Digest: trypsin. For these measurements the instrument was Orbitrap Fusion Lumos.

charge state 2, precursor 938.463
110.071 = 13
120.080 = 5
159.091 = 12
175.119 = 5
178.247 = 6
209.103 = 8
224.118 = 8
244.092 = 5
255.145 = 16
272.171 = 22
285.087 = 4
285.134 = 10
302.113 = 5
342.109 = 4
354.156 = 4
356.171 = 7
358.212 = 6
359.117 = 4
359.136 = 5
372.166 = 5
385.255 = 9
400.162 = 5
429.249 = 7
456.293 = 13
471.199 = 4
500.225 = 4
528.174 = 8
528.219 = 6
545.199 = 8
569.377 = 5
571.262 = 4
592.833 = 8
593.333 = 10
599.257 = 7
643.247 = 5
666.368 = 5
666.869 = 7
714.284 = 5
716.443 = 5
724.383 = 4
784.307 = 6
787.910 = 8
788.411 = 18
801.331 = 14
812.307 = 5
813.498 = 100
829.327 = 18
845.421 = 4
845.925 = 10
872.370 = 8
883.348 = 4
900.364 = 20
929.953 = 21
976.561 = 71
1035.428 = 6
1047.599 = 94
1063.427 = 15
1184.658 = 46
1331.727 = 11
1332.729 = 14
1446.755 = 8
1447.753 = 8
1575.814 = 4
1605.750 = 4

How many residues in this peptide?
16 amino acid residues.

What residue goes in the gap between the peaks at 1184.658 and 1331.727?
gap=147.069; residue=phenylalanine (F); residue mass=147.068

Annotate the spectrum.
110.071	immonium H
120.080	immonium F
159.091	immonium W
175.119	y1
209.103	int. HA
244.092	int. DGA
255.145	y2-NH3
272.171	y2
285.134	int. FH
302.113	b2
356.171	int. FHA
358.212	int. PFI
359.117	int. DGAD
359.136	b3
372.166	int. HAY
385.255	y3
400.162	int. DFH
429.249	int. PFIA
456.293	y4
471.199	int. ADFH
545.199	b5
569.377	y5
592.833	y10^2+
593.333	y10^2+ M+1
666.368	y11^2+
666.869	y11^2+ M+1
716.443	y6
787.910	y14^2+
801.331	a7
813.498	y7
829.327	b7
845.421	y15^2+
872.370	a8
900.364	b8
929.953	precursor-NH3^2+
976.561	y8
1035.428	a9
1047.599	y9
1063.427	b9
1184.658	y10
1331.727	y11
1332.729	y11 M+1
1446.755	y12
1447.753	y12 M+1

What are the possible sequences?
WDGADFHAYPFIALPR
Certainty: 0.99
Close rivals: n/a

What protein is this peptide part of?
Type 9 secretion system plug protein N-terminal domain-containing protein (PIOMA14_I_0827, A0A0S3UIV2), residues 266 to 281; it is shared, with other genes numbering 11.

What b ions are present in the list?
b2, b3, b5, b7, b8 and b9.